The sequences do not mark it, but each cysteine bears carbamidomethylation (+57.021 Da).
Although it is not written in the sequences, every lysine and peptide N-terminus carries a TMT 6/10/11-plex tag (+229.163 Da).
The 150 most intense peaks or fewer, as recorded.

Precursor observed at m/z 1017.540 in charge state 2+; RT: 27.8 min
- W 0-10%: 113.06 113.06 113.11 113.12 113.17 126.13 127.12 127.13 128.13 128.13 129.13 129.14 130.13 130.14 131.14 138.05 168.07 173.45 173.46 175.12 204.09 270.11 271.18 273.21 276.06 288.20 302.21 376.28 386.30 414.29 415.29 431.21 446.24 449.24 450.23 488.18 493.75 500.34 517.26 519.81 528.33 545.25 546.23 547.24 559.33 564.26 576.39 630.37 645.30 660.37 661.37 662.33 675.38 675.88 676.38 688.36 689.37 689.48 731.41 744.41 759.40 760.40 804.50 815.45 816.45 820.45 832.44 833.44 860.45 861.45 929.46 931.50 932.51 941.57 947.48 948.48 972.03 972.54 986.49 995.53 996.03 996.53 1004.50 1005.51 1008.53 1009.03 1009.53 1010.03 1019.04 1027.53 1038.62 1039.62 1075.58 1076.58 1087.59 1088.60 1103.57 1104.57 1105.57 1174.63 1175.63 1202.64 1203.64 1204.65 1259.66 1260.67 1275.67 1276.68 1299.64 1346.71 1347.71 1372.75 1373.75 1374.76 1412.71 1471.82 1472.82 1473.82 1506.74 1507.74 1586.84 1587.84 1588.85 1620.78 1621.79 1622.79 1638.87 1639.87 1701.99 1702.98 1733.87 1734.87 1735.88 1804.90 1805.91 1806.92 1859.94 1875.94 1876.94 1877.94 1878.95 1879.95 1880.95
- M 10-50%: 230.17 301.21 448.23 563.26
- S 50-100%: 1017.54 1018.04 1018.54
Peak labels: 175.12: y1 +R | 288.20: y2 +L | 448.23: y3 +C | 563.26: y4 +N[Deamidated] | 662.33: y5 +V | 832.44: y7 +GL | 931.50: y8 +V | 1087.59: y10 +GV | 1174.63: y11 +S | 1275.67: y12 +T | 1346.71: y13 +A | 1506.74: y14 +C | 1620.78: y15 +N | 1733.87: y16 +I | 301.21: b1 +A | 414.29: b2 +I | 528.33: b3 +N | 688.36: b4 +C | 759.40: b5 +A | 860.45: b6 +T | 947.48: b7 +S | 1004.50: b8 +G | 1103.57: b9 +V | 1202.64: b10 +V | 1259.66: b11 +G | 1372.75: b12 +L | 1471.82: b13 +V | 1586.84: b14 +N[Deamidated] | 271.18: y2-NH3 | 431.21: y3-NH3 | 545.25: y4-H2O | 546.23: y4-NH3 | 645.30: y5-NH3 | 929.46: b7-H2O | 986.49: b8-H2O | 273.21: a1 | 386.30: a2 | 500.34: a3 | 660.37: a4 | 731.41: a5 | 1075.58: a9 | 1008.53: precursor-H2O 2+ | 1009.03: precursor-NH3 2+ | 1017.54: precursor 2+ | 276.06: int N[Deamidated]C | 230.17: tag ion | 126.13: reporter | 127.12: reporter | 127.13: reporter | 128.13: reporter | 128.13: reporter | 129.13: reporter | 129.14: reporter | 130.13: reporter | 130.14: reporter | 131.14: reporter | 302.21: b1 isotope | 415.29: b2 isotope | 449.24: y3 isotope | 547.24: y4-NH3 isotope | 564.26: y4 isotope | 661.37: a4 isotope | 689.37: b4 isotope | 760.40: b5 isotope | 833.44: y7 isotope | 861.45: b6 isotope | 932.51: y8 isotope | 948.48: b7 isotope | 1005.51: b8 isotope | 1009.53: precursor-NH3 2+ isotope | 1010.03: precursor-NH3 2+ 2nd isotope | 1018.04: precursor 2+ isotope | 1018.54: precursor 2+ 2nd isotope | 1019.04: precursor 2+ 3rd isotope | 1076.58: a9 isotope | 1088.60: y10 isotope | 1104.57: b9 isotope | 1105.57: b9 2nd isotope | 1175.63: y11 isotope | 1203.64: b10 isotope | 1204.65: b10 2nd isotope | 1260.67: b11 isotope | 1276.68: y12 isotope | 1347.71: y13 isotope | 1373.75: b12 isotope | 1374.76: b12 2nd isotope | 1472.82: b13 isotope | 1473.82: b13 2nd isotope | 1507.74: y14 isotope | 1587.84: b14 isotope | 1588.85: b14 2nd isotope | 1621.79: y15 isotope | 1622.79: y15 2nd isotope | 1734.87: y16 isotope | 1735.88: y16 2nd isotope
Candidates:
#1 AINCATSGVVGLVN[Deamidated]CLR 99%
Formula: C82[13C]4H149N24[15N]O27S2
Backbone bonds with an ion: 16 of 16
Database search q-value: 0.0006
Organism: Homo sapiens

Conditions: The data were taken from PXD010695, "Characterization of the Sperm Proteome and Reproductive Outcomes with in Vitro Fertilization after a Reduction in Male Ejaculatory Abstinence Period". In terms of species, the sample is from Homo sapiens. Sample conditions: material: sperm from semen; clinical group: normal. Cleavage enzyme: trypsin. Tandem mass spectra were obtained on Orbitrap Fusion by means of HCD fragmentation.